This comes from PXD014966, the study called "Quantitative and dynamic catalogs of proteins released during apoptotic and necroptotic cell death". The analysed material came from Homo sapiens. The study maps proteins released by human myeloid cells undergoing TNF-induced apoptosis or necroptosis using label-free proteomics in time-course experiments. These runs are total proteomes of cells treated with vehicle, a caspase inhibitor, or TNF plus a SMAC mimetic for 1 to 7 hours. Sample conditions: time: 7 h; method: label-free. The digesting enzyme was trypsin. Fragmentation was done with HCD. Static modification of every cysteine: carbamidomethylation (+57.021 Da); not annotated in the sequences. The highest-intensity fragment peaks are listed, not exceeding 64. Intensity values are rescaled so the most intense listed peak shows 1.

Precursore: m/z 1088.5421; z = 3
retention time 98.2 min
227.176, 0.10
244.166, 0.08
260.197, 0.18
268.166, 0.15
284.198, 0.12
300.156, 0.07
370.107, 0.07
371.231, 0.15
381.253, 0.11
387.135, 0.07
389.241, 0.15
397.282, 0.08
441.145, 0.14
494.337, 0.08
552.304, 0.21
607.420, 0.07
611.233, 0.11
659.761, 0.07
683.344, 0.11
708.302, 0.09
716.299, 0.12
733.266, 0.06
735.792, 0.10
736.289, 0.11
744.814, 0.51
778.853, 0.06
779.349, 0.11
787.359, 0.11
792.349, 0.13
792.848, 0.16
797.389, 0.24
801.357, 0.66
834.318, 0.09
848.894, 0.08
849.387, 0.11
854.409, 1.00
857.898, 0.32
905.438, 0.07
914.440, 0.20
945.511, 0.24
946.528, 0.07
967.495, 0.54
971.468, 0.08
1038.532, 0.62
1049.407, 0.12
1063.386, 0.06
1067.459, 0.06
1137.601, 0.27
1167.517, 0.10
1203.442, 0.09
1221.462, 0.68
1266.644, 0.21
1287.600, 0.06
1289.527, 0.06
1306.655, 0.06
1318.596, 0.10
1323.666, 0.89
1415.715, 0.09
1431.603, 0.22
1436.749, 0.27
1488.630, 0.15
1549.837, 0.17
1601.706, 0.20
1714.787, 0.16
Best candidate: SANYCHTSQGDPIGLILLGEVALGNMYELK
Confidence in the match: 99%
Chemical formula: C143H227N37O46S2 | Calculated mass: 3262.6002 Da | Mass error: +1.3 ppm | Share of listed intensity explained: 83% | Backbone bonds with an ion: 20 of 29 | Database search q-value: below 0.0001 | Protein: Poly [ADP-ribose] polymerase 1 (PARP1, P09874) | Position in protein: 904-933 | Species: Homo sapiens | Precursor neutral mass: 3262.604 Da | Residues whose order the peaks leave open: S1-T7, S8-Q9, G10-D11, L29-K30
Peak assignments: 854.409: y7; 1323.666: y12; 1221.462: b11; 801.357: b15²⁺; 1038.532: y9; 967.495: y8; 744.814: b14²⁺; 857.898: b16²⁺; 1137.601: y10; 1436.749: y13; 797.389: y6; 1431.603: b13; 552.304: y4; 1266.644: y11; 914.440: b17²⁺; 1601.706: b15; 260.197: y2; 1549.837: y14; 792.848: b15-NH3²⁺; 1714.787: b16; 268.166: int PIG; 1488.630: b14; 389.241: y3; 371.231: y3-H2O; 792.349: b15-H2O²⁺; 1049.407: b9; 284.198: int IGL; 716.299: b13²⁺; 849.387: b16-NH3²⁺; 683.344: y5; 381.253: int PIGL; 611.233: b11²⁺; 227.176: int LI; 1203.442: b11-H2O; 834.318: b7; 494.337: int PIGLI; 848.894: b16-H2O²⁺; 397.282: int IGLI; 607.420: int PIGLIL; 300.156: int LGE; 659.761: b12²⁺; 905.438: b17-H2O²⁺